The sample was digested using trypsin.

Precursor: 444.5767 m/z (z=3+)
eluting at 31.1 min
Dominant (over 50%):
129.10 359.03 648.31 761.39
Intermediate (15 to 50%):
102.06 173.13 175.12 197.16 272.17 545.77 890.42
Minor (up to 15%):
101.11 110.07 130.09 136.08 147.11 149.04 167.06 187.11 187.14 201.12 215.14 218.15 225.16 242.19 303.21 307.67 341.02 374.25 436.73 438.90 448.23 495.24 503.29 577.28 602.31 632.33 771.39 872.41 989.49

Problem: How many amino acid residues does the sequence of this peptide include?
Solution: It contains 11 residues.

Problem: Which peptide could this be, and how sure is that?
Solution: KLTVEEEEAKR, 99%

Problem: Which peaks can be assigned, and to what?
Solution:
a1	101.11
imm(E)	102.06
y1	175.12
b2-NH3	225.16
b2	242.19
y2	303.21
y5-H2O²⁺	307.67
y3	374.25
p-NH3³⁺	438.90
y4	503.29
y9²⁺	545.77
y10²⁺	602.31
y5	632.33
y7-H2O	872.41
y7	890.42
y8	989.49
Another precursor seems to contribute: KLAEC(cam)IR, 2+, precursor 445.25. Ions: y3 448.23, y4 577.28, y5 648.31, y6 761.39